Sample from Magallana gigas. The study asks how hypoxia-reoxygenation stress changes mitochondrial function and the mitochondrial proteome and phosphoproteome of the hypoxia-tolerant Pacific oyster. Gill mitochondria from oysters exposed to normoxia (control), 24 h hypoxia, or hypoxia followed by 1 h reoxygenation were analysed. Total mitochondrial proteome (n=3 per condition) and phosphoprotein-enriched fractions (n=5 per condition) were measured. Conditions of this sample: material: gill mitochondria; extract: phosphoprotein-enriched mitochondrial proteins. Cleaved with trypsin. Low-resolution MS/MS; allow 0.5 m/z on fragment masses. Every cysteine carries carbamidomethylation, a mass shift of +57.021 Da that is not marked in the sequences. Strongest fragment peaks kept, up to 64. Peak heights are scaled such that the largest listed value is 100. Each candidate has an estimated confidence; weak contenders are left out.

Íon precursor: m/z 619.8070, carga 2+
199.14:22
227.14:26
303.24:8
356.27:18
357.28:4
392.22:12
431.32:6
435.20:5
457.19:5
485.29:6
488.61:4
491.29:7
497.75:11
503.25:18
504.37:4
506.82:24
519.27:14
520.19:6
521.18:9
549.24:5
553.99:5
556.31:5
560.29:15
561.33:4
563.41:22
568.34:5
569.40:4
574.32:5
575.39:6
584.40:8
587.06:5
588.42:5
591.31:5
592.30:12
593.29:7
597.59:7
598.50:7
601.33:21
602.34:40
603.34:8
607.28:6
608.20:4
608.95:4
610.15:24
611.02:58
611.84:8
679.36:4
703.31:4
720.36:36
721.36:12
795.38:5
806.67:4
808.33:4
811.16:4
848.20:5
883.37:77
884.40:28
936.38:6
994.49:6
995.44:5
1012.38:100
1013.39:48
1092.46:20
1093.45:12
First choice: LLEYCEQGVK (prob. 99%)
Mods: only the fixed ones
Elemental formula: C54H87N13O18S
Monoisotopic mass: 1237.6013 Da
Explained intensity: 67%
Precursor neutral mass: 1237.599 Da
Residues the ladder does not order: G8-V9
Ions assigned: y8 at 1012.38; y7 at 883.37; prec-18^2 at 611.02; y8 M+1 at 1013.39; y6 at 720.36; y7 M+1 at 884.40; b2 at 227.14; y8^2 at 506.82; a2 at 199.14; y9^2 at 563.41; b9 at 1092.46; b3 at 356.27; y5 at 560.29; b4 at 519.27; b9 M+1 at 1093.45; y6 M+1 at 721.36; y8-18^2 at 497.75; y3 at 303.24; a4 at 491.29; y8-18 at 994.49; b4 M+1 at 520.19; y4 at 431.32; b7 at 936.38; b6 at 808.33; y5 M+1 at 561.33; b5 at 679.36; b3 M+1 at 357.28; y6-17 at 703.31